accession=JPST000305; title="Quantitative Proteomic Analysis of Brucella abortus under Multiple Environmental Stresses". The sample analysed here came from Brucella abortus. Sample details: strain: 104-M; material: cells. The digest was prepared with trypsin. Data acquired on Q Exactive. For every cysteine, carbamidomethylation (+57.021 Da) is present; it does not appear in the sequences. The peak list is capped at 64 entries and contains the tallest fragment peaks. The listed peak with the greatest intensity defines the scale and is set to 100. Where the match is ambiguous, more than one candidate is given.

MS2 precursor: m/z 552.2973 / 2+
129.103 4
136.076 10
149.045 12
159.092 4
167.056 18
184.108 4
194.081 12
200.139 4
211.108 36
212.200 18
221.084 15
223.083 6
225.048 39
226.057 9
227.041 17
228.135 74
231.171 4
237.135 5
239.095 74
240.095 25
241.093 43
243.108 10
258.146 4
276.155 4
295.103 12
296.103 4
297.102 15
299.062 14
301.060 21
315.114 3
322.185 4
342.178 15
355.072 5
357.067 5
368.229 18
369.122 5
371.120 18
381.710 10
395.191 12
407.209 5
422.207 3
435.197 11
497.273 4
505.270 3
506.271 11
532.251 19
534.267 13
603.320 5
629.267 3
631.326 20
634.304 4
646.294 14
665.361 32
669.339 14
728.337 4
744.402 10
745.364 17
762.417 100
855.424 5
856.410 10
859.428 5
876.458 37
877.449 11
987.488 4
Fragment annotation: 200.139 is a2, 211.108 is b2-NH3, 228.135 is b2, 231.171 is y2, 342.178 is b3, 368.229 is y3, 381.710 is y7^2, 395.191 is internal PPAE, 422.207 is b4-NH3, 435.197 is internal PAEH, 497.273 is y4, 532.251 is internal PPAEH, 534.267 is internal PAEHV, 665.361 is y6, 744.402 is y7-H2O, 762.417 is y7, 855.424 is b8-H2O, 859.428 is y8-NH3, 876.458 is y8, 987.488 is y9-NH3
Suggested sequence: VQNPPAEHVI
Confidence in the match: near certain
Modified residues: none; Elemental formula: C49H78N14O15; Calculated monoisotopic mass: 1102.5771 Da; Precursor error: +2.7 ppm; Matched intensity: 43%; Cleavages seen: 6 of 9; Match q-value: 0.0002; Organism: Brucella abortus; Observed mass: 1102.580 Da; Order not shown by the fragments: V1-Q2, P5-A6, V9-I10